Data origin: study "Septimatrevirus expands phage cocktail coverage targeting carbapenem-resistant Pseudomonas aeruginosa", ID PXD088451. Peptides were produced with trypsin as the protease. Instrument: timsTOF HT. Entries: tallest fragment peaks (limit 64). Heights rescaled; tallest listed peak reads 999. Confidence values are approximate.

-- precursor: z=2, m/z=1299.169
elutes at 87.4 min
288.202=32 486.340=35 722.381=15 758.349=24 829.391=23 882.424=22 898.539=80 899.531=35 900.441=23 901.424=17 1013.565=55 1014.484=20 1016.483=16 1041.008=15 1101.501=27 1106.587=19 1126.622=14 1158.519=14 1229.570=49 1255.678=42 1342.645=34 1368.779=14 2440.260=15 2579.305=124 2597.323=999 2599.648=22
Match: SAEVLEEAANSGAIELDPDTVVVLR
P(correct): 99%
Alternative assignments: none close
Calculated monoisotopic mass: 2596.3232 Da
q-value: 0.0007
Measured neutral mass: 2596.323 Da
Peptide ends: one end was not made by the enzyme
Fragment annotation:
ion	m/z
y2	288.202
y4	486.340
b7	758.349
b8	829.391
b9-H2O	882.424
y8	898.539
b9	900.441
y9	1013.565
b10	1014.484
y20-NH3++	1041.008
b11	1101.501
b12	1158.519
b13	1229.570
y11	1255.678
b14	1342.645
y12	1368.779
parent	2597.323